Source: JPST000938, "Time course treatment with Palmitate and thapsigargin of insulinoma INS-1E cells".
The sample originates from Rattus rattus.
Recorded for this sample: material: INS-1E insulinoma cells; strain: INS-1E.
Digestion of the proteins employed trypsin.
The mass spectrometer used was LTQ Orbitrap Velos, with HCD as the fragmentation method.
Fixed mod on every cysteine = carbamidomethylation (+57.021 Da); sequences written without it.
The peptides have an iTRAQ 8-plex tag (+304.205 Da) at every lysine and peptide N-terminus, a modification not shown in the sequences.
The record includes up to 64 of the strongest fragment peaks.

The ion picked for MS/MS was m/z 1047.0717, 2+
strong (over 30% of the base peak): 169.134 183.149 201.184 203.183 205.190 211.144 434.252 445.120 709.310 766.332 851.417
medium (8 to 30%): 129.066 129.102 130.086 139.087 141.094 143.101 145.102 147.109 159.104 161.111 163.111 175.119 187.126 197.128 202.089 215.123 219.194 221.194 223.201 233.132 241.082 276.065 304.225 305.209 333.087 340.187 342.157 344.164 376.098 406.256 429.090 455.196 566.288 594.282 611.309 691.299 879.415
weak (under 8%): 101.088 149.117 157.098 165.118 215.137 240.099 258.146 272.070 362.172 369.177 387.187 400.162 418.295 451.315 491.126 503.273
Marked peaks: 305.209: tag ion; 333.087: CDG internal; 340.187: PLE internal; 406.256: a1; 434.252: b1; 451.315: y1; 566.288: a2; 594.282: b2; 691.299: b3-H2O; 709.310: b3; 766.332: b4; 851.417: a5; 879.415: b5
Best hit: ECDGIVPVPLEEK [99%]
PTMs: only the fixed ones | Calculated monoisotopic mass: 2092.1336 Da | Error: -2.3 ppm | Backbone bonds with an ion: 6 of 12 | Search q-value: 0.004 | From protein: Small ribosomal subunit protein bS6m (Mrps6, F1M6D0) | Protein positions: 148-160 | Measured neutral mass: 2092.129 Da | Order not fixed by the main ion series: V6-E12